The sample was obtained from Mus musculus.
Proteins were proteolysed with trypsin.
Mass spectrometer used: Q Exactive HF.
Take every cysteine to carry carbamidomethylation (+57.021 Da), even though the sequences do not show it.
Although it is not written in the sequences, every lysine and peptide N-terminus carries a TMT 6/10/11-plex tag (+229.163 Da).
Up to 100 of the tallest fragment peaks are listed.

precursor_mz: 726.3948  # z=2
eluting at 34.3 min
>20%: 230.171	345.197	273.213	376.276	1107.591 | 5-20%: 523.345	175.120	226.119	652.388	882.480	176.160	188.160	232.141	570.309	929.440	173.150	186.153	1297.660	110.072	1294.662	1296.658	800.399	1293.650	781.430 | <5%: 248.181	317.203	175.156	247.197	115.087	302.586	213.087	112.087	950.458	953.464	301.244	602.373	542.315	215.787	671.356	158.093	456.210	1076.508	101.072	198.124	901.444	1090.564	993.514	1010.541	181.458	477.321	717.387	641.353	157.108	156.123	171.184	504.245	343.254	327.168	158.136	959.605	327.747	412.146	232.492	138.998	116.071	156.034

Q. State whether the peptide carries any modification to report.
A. Negative.

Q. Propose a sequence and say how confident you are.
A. DPQTEEFK, 99%

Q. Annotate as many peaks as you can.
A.
  230.171 cleaved tag
  345.197 b1
  376.276 y1
  1107.591 y7
  523.345 y2
  226.119 internal-PQ
  652.388 y3
  882.480 y5
  570.309 b3
  929.440 b6
  800.399 b5
  781.430 y4
  317.203 a1
  542.315 a3
  671.356 b4
  456.210 internal-PQTE
  1076.508 b7
  101.072 immonium Q
  198.124 internal-PQ-CO
  901.444 a6
  1090.564 y7-NH3
  993.514 y6-NH3
  1010.541 y6
  717.387 precursor-H2O++
  327.168 internal-PQT

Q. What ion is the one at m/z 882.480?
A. At m/z 882.480 the ion is y5, which denotes the last 5 residues (TEEFK), charge 1+.

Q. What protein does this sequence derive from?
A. 17S U2 SnRNP complex component HTATSF1 (Htatsf1, Q8BGC0), residues 163 to 170.

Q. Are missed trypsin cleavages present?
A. Zero.

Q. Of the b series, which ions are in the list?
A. b1, b3, b4, b5, b6 and b7.